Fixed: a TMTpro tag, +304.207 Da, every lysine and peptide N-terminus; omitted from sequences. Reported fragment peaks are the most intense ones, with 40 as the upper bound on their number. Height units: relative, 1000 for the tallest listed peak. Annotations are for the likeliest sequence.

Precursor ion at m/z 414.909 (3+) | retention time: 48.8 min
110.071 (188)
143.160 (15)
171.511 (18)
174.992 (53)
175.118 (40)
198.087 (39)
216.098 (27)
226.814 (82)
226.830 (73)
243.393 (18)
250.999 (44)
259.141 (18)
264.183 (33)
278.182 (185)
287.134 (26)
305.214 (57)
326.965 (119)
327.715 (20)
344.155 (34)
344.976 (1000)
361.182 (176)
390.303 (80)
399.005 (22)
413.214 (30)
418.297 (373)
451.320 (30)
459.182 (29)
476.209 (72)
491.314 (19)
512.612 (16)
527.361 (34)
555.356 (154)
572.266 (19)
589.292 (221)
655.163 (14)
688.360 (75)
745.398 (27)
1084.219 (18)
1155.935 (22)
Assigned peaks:
175.118,y1
361.182,y3
476.209,y4
589.292,y5
688.360,y6
413.214,y7²⁺
418.297,b1
555.356,b2
278.182,b2²⁺
327.715,b3²⁺
287.134,y2-NH3
344.155,y3-NH3
459.182,y4-NH3
572.266,y5-NH3
390.303,a1
527.361,a2
110.071,imm. H
305.214,whole tag
Peptide: IHVLDGER
Reliability: near certain
Could also be: none close
Modifications: only the fixed ones | Formula: C48[13C]7H92N14[15N]2O16 | Order not shown by the fragments: G6-E7

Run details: The proteins underwent trypsin digestion. Recorded on Orbitrap Fusion Lumos.